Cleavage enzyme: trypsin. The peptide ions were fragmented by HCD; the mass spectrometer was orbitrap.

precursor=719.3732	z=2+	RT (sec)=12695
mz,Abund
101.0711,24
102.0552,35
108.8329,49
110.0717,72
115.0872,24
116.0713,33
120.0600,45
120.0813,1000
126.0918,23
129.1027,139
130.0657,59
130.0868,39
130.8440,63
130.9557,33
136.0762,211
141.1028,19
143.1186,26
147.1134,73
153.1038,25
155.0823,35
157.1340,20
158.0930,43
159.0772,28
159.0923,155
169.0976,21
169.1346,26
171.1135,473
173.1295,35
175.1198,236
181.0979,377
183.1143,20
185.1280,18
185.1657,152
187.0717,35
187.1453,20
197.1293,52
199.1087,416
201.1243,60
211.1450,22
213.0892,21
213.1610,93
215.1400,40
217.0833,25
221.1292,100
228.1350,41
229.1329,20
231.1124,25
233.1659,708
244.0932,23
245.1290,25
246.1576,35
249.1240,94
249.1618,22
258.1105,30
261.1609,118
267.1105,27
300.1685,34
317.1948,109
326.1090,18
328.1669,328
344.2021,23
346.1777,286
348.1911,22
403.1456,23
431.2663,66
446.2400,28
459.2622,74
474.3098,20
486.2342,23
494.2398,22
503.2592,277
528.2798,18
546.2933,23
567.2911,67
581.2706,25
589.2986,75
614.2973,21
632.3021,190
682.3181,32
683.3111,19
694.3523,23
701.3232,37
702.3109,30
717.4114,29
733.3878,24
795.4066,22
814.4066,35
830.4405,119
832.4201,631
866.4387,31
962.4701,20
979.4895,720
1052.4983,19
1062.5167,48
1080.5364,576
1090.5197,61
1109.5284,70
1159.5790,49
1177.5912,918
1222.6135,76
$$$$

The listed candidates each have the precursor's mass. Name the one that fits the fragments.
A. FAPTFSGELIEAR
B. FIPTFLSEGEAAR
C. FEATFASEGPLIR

Candidate B: FIPTFLSEGEAAR. b and y ions matched to peaks: 2 for A, 13 for B and 1 for C.

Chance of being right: 99%
Ion assignments: 120.0813 is imm. F; 1177.5912 is y11; 979.4895 is y9; 233.1659 is a2; 832.4201 is y8; 1080.5364 is y10; 171.1135 is PT-CO internal; 199.1087 is PT internal; 181.0979 is PT-H2O internal; 328.1669 is PTF-H2O internal; 346.1777 is PTF internal; 503.2592 is y5; 175.1198 is y1; 632.3021 is y6; 261.1609 is b2; 317.1948 is y3; 221.1292 is TF-CO internal; 249.1240 is TF internal; 589.2986 is y11++; 459.2622 is b4; 431.2663 is a4; 201.1243 is LS internal; 1159.5790 is y11-H2O; 1062.5167 is y10-H2O; 158.0930 is y1-NH3; 701.3232 is y7-H2O; 102.0552 is imm. E; 173.1295 is LS-CO internal; 187.0717 is EG internal; 246.1576 is y2; 814.4066 is y8-H2O; 300.1685 is y3-NH3; 702.3109 is y7-NH3; 258.1105 is GEA internal; 159.0772 is EG-CO internal; 446.2400 is y4; 231.1124 is TF-H2O internal; 217.0833 is SE internal; 486.2342 is y5-NH3; 546.2933 is PTFLS internal; 403.1456 is SEGE internal; 348.1911 is FLS internal; 211.1450 is IP internal; 614.2973 is y6-H2O; 229.1329 is y2-NH3; 183.1143 is LS-H2O internal; 962.4701 is y9-NH3